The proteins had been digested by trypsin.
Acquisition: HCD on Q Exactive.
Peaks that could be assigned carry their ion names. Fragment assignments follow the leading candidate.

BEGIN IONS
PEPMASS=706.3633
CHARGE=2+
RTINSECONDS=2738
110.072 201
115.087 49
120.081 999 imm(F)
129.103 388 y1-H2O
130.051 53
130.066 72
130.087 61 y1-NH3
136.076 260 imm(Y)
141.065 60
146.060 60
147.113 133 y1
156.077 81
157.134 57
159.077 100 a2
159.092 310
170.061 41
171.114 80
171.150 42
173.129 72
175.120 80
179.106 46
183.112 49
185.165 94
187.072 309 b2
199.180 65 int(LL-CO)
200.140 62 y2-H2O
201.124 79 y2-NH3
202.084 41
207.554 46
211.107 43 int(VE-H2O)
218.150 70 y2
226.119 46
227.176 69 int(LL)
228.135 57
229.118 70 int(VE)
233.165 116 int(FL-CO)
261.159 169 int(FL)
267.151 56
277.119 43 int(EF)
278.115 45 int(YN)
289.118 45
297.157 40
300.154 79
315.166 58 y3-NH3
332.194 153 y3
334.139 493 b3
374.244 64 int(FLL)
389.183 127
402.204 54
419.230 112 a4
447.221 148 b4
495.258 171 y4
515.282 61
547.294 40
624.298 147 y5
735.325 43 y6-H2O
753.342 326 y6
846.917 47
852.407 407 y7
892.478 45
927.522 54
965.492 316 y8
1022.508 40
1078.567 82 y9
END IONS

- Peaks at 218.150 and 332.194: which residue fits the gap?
  The spacing comes out at 114.044. That corresponds to asparagine (N), residue mass 114.043.

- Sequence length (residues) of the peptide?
  12 amino acid residues.

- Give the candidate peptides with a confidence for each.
  - GEFLLVEEYNAK (99%)

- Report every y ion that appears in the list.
  y1, y2, y3, y4, y5, y6, y7, y8 and y9.

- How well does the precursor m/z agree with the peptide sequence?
  Error in ppm: +6.3 (calculated m/z 706.3588).

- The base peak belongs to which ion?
  The m/z 120.081 peak is imm(F), meaning the immonium ion of phenylalanine.